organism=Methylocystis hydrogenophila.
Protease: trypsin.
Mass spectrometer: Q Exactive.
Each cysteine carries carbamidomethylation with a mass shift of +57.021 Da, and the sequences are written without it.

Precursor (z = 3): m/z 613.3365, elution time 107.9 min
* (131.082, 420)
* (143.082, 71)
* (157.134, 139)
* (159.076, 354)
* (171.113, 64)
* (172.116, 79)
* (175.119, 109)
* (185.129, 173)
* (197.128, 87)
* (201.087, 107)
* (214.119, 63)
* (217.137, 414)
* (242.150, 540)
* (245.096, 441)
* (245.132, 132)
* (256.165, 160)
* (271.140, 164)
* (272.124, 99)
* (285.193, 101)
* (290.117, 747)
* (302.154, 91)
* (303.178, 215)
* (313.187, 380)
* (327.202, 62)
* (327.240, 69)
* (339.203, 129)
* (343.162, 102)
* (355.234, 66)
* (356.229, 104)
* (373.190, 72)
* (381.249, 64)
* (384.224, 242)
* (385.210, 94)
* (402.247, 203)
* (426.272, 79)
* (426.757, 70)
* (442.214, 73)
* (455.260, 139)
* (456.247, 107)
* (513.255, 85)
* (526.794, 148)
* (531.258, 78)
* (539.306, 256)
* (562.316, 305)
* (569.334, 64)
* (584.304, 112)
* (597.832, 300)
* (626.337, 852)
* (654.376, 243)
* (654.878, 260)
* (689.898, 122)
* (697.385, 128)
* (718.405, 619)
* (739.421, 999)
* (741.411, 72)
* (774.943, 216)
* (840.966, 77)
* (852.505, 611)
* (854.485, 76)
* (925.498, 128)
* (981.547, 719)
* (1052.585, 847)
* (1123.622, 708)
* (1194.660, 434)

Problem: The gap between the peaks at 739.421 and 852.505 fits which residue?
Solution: It works out to 113.084, which fits leucine or isoleucine (L/I) (residue mass 113.084).

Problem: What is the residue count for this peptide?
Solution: The peptide is 19 residues long.

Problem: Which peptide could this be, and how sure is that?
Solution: SAMLGALAAAEIISHVGAR (99%)

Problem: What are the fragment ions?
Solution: 131.082 [a2] | 143.082 [AA internal] | 157.134 [AL-CO internal] | 159.076 [b2] | 171.113 [LG internal] | 175.119 [y1] | 185.129 [AL internal] | 201.087 [AE internal] | 214.119 [AAA internal] | 217.137 [ML-CO internal] | 242.150 [LGA internal] | 245.132 [ML internal] | 256.165 [ALA internal] | 272.124 [AAE internal] | 290.117 [b3] | 302.154 [MLG internal] | 303.178 [y3] | 313.187 [GALA internal] | 327.202 [ALAA internal] | 343.162 [AAAE internal] | 355.234 [LGAL internal] | 373.190 [AMLG internal] | 385.210 [AAEI internal] | 402.247 [y4] | 426.757 [y8++] | 442.214 [b5-H2O] | 513.255 [b6-H2O] | 526.794 [y10++] | 531.258 [b6] | 539.306 [y5] | 562.316 [y11++] | 597.832 [y12++] | 626.337 [y6] | 654.376 [y13++] | 654.878 [y13++ 13C] | 689.898 [y14++] | 718.405 [y15++] | 739.421 [y7] | 774.943 [y16++] | 852.505 [y8] | 981.547 [y9] | 1052.585 [y10] | 1123.622 [y11] | 1194.660 [y12]

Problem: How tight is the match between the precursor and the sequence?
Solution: The deviation from the calculated m/z of 613.3366 is -0.2 ppm.

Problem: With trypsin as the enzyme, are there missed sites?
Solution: No site was missed.

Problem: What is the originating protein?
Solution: Adenosine kinase (F7D13_08790, A0ABX6EHK6, Methylocystis rosea), residues 299 to 317; it is shared, with other genes numbering 1.